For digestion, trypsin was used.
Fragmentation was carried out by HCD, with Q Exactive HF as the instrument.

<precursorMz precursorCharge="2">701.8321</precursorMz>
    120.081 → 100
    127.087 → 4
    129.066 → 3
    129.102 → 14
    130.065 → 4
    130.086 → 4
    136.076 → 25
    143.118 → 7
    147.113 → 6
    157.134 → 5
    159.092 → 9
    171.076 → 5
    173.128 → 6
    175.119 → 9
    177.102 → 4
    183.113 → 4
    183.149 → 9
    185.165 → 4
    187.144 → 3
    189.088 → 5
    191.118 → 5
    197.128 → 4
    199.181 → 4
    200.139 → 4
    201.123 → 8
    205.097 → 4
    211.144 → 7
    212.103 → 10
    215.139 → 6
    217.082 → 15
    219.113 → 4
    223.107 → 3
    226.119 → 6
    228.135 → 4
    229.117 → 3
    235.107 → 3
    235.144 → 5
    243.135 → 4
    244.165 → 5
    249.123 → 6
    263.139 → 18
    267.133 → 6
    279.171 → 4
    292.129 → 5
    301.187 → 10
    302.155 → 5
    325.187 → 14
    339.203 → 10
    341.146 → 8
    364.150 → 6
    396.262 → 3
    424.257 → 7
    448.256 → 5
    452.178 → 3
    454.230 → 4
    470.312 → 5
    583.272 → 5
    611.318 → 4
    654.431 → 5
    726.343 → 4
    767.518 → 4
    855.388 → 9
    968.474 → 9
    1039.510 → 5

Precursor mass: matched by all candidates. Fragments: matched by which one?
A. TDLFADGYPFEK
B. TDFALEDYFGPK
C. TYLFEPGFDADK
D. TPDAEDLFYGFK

B.

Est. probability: 0.99
Assignments: y1 147.113, y2 244.165, y3 301.187, y4 448.256, y5 611.318, y6 726.343, y7 855.388, y8 968.474, y9 1039.510, b2 217.082, b3 364.150, y1-H2O 129.102, y1-NH3 130.086, a2 189.088, int(FG-CO) 177.102, int(FA-CO) 191.118, int(FG) 205.097, int(LE-CO) 215.139, int(FA) 219.113, int(LE) 243.135, imm. F 120.081, imm. Y 136.076